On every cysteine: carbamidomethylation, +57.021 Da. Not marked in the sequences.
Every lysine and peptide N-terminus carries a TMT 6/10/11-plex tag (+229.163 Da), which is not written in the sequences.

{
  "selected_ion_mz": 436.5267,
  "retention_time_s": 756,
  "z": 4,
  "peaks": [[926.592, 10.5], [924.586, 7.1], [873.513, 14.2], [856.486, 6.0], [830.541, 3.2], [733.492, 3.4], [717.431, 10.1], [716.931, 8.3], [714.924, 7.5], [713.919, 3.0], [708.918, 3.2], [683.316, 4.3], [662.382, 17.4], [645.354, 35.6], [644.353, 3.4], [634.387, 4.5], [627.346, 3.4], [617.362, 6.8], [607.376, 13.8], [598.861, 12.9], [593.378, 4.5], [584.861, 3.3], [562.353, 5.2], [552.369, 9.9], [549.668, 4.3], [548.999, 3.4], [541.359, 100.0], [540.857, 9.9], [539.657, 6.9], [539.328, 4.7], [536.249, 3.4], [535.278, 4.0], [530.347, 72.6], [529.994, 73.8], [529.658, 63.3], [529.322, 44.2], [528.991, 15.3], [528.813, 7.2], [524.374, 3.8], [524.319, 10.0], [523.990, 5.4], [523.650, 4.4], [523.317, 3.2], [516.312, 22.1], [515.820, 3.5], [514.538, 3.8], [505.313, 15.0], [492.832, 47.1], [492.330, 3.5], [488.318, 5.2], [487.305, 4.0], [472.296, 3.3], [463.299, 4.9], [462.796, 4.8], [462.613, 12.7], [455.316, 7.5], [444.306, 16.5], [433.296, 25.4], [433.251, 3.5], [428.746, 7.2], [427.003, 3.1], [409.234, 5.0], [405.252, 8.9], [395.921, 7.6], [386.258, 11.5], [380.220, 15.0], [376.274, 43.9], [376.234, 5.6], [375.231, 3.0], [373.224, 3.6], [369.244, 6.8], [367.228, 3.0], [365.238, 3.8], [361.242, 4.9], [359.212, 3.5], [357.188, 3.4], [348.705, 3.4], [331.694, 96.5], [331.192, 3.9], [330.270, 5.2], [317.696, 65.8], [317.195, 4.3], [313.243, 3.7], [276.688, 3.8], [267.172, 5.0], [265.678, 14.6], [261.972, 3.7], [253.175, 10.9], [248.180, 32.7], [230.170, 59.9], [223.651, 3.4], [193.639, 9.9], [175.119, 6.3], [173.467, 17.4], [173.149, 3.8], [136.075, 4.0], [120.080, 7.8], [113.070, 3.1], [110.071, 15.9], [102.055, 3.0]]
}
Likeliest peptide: RFEPPKPGK 99%
Chemical formula: C73[13C]12H138N17[15N]3O18 | Backbone bonds with an ion: 8 of 8 | Protein's organism: Chaetomium thermophilum | Stretches of unproven order: none
Fragment annotation: 541.359 is y6 2+; 331.694 is b3 2+; 530.347 is y3; 230.170 is whole tag; 492.832 is y5 2+; 376.274 is y1; 645.354 is b3-NH3; 433.296 is y2; 516.312 is b2-NH3; 662.382 is b3; 444.306 is y4 2+; 380.220 is b4 2+; 265.678 is y3 2+; 607.376 is b6 2+; 598.861 is b6-NH3 2+; 552.369 is PPK internal; 193.639 is b1 2+; 405.252 is b6 3+; 120.080 is imm(F); 455.316 is PK internal; 428.746 is b5 2+; 856.486 is b5; 267.172 is b2 2+; 361.242 is y6 3+; 634.387 is a3; 102.055 is imm(E)

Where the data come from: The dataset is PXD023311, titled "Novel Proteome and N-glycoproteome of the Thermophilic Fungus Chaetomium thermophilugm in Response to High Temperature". Sampled organism(s): Thermochaetoides thermophila. Sample conditions: strain: CGMCC 3.17990; material: mycelium; medium: CCM medium; time: 3 days growth; temperature: 30, 50 and 55 °C mixed in one TMT set; fraction: 8. Cleavage enzyme: trypsin. Instrument: Q Exactive Plus, HCD.